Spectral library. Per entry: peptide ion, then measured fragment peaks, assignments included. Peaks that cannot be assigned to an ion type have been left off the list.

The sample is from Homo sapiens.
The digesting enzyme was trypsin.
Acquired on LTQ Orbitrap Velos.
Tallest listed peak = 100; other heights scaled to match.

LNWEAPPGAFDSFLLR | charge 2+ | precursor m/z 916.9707
159.092 76 immonium W
175.118 17 y1
211.107 13 b2-NH3
228.134 41 b2
414.211 18 b3
430.171 12 internal-NWE
561.803 13 y10(2+)
610.321 39 y11(2+)
635.389 90 y5
897.467 13 y7
1025.537 35 y9
1026.541 39 y9 13C
1122.594 20 y10
1202.625 19 y11-NH3
1219.634 100 y11
Chance of being right: 99%

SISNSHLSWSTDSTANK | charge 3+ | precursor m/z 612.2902
129.102 16 y1-H2O
147.112 6 y1
159.092 12 immonium W
173.128 100 a2
201.122 10 b2
225.098 8 internal-SH
244.128 7 y2-NH3
261.155 14 y2
332.192 10 y3
338.183 4 internal-SHL
426.172 21 internal-SNSH
520.272 11 y5
626.287 10 b6
635.292 3 y6
823.383 8 y8
1096.497 8 y10
1209.569 6 y11
Chance of being right: 99%